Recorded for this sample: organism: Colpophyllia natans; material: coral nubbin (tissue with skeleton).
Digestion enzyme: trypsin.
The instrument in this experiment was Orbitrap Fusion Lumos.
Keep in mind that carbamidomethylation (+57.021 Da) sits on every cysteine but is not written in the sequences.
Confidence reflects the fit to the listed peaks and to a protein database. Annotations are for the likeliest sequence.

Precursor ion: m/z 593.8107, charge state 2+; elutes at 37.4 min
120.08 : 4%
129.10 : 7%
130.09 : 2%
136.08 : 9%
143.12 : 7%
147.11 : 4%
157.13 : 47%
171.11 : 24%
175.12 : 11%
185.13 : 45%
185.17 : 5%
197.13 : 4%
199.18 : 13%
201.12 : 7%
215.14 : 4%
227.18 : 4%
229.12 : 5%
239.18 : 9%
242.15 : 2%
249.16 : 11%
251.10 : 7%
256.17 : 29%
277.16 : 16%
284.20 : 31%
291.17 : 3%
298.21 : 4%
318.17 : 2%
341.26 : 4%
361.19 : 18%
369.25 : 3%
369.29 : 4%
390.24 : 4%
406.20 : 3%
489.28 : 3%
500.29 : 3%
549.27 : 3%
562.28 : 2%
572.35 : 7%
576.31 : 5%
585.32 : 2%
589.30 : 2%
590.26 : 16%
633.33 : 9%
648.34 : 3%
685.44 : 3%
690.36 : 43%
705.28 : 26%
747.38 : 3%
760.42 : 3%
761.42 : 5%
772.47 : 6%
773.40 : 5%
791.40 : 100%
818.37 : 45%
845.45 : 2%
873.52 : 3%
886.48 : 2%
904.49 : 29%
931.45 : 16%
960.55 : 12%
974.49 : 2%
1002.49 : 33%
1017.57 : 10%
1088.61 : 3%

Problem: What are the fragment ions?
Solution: 175.12 (y1), 361.19 (y3), 590.26 (y5), 705.28 (y6), 818.37 (y7), 931.45 (y8), 1002.49 (y9), 185.13 (b2), 256.17 (b3), 369.25 (b4), 157.13 (a2), 341.26 (a4), 298.21 (int. IAI)

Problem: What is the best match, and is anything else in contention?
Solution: AIAILDNDGER [0.99]

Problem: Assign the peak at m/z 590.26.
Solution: The peak at m/z 590.26 belongs to y5, i.e. the last 5 residues (NDGER), charge 1+.

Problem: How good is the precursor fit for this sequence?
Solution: m/z (calc) = 593.8068; error = +6.6 ppm.

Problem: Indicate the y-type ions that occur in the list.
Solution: y1, y3, y5, y6, y7, y8 and y9.

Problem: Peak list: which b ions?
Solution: b2, b3 and b4.